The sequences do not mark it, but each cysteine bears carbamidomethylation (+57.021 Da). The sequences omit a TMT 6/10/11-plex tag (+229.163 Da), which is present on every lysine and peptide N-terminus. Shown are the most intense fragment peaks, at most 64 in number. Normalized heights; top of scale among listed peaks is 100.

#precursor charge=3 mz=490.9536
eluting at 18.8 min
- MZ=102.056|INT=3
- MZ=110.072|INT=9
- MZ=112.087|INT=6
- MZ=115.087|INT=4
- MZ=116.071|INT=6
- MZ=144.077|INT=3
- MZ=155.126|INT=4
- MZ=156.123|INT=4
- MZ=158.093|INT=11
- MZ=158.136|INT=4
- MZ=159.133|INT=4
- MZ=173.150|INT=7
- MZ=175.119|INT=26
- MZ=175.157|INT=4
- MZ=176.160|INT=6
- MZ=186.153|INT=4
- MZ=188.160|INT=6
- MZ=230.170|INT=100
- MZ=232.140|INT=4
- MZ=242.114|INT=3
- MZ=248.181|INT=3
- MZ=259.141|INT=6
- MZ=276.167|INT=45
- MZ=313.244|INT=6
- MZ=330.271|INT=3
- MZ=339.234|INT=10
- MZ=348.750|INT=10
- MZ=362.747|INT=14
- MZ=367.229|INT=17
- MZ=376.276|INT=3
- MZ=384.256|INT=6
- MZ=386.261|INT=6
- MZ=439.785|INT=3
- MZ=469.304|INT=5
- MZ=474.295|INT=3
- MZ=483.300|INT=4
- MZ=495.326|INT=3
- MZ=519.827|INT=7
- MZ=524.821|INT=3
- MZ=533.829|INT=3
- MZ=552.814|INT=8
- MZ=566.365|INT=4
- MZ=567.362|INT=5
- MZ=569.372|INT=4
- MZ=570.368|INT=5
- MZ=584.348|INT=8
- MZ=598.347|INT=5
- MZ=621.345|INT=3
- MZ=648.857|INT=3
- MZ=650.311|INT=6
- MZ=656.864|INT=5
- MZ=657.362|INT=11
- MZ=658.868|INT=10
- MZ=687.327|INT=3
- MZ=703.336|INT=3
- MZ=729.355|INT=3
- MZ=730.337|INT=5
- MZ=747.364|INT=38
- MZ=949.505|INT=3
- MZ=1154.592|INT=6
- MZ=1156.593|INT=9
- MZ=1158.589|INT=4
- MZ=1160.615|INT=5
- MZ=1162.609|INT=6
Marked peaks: 175.119 -> y1 +R, 276.167 -> y2 +T, 650.311 -> y6, 747.364 -> y7 +P, 552.814 -> y8²⁺ +K, 367.229 -> b1 +H, 362.747 -> b2²⁺ +K, 439.785 -> b4²⁺ +PG, 483.300 -> b5²⁺ +S, 533.829 -> b6²⁺ +T, 598.347 -> b7²⁺ +E, 158.093 -> y1-NH3, 259.141 -> y2-NH3, 729.355 -> y7-H2O, 730.337 -> y7-NH3, 474.295 -> b5-H2O²⁺, 524.821 -> b6-H2O²⁺, 339.234 -> a1, 242.114 -> internal PGS, 102.056 -> immonium E, 110.072 -> immonium H, 112.087 -> immonium R-NH3, 230.170 -> whole tag
Suggested sequence: HKPGSTETR (prob. 99%)
Modifications: only the fixed ones; Calculated mass: 1469.8356 Da; Error: +2.3 ppm; Intensity explained: 62%; From protein: Lupus La protein homolog (Ssb, P32067); Residues: 215-223; Precursor neutral mass: 1469.839 Da; Residues whose order the peaks leave open: none

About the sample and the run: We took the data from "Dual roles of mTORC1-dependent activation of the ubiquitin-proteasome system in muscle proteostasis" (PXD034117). Organism of origin: Mus musculus. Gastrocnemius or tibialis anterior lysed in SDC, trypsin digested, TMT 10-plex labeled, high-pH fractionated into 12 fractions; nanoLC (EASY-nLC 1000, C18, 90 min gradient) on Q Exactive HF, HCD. Sample conditions: material: skeletal muscle. The protease here was trypsin. Measurements were performed with Q Exactive HF as the instrument.